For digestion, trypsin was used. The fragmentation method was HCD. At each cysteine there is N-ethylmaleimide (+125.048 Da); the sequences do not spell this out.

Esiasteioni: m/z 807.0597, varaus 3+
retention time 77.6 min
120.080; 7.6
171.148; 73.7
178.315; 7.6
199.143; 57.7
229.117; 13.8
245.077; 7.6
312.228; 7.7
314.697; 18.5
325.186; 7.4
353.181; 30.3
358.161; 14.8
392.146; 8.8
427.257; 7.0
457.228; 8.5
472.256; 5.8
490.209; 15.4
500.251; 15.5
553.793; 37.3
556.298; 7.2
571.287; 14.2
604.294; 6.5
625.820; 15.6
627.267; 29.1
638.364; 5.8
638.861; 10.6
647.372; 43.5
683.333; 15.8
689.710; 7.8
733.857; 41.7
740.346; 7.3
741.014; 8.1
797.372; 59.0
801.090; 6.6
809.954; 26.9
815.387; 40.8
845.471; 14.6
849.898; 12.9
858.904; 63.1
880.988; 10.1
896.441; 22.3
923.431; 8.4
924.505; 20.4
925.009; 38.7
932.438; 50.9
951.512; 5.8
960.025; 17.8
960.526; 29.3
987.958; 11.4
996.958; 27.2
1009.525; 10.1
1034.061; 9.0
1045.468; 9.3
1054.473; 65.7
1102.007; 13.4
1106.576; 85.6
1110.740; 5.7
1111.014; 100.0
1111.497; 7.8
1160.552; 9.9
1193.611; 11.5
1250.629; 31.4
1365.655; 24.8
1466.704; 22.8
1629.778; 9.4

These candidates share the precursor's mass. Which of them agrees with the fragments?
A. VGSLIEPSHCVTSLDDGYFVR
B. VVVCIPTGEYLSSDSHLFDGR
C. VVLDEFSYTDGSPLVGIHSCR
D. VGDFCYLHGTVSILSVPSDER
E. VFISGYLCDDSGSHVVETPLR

C, i.e. VVLDEFSYTDGSPLVGIHSCR.

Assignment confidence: 99%
Assigned peaks: 1111.014 y19++, 1106.576 y9+, 171.148 a2+, 1054.473 y18++, 858.904 y15++, 797.372 y6+, 199.143 b2+, 932.438 y16++, 733.857 y13++, 815.387 y14++, 553.793 y9++, 1250.629 y11+, 627.267 y4+, 996.958 y17++, 1365.655 y12+, 1466.704 y13+, 896.441 y7+, 683.333 y12++, 625.820 y11++, 490.209 y3+, 358.161 int. LDE, 229.117 int. LD, 1102.007 y19-H2O++, 849.898 y15-H2O++, 1193.611 y10+, 987.958 y17-H2O++, 1009.525 y8+, 1160.552 y20++, 1629.778 y14+, 1045.468 y18-H2O++, 392.146 int. DEF, 457.228 int. VLDE, 923.431 y16-H2O++, 741.014 y19+++, 312.228 b3+, 245.077 int. DE, 120.080 F immonium, 740.346 y5+, 556.298 b5+, 427.257 b4+